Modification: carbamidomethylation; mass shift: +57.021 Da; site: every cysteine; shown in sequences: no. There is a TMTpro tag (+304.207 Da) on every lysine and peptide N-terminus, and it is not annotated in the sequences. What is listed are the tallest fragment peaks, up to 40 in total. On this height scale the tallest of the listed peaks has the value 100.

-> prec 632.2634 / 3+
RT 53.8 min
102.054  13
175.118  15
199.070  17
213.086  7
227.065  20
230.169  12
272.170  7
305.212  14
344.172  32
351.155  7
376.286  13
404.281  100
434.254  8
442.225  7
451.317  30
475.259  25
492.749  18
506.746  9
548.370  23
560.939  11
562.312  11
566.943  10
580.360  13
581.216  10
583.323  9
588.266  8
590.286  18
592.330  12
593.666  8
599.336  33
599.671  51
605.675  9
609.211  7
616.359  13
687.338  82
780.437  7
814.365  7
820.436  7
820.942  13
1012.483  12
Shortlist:
- VPDS(+79.97)ES(+79.97)EPDTAQR - 95%
Modifications: phosphorylation on S4 and phosphorylation on S6
Calculated monoisotopic mass: 1893.7719 Da
Precursor error: -1.9 ppm
Matched intensity: 46%
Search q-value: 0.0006
Assignments: 102.054 E immonium | 175.118 y1 | 213.086 int(PD) | 305.212 intact tag | 344.172 y6²⁺ | 376.286 a1 | 404.281 b1 | 475.259 y4 | 590.286 y5 | 616.359 b3 | 687.338 y6

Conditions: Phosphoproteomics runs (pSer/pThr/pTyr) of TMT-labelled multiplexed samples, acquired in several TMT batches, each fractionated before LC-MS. Experimental condition: fraction: 1. The protein sample was treated with trypsin for digestion. Fragmentation = HCD.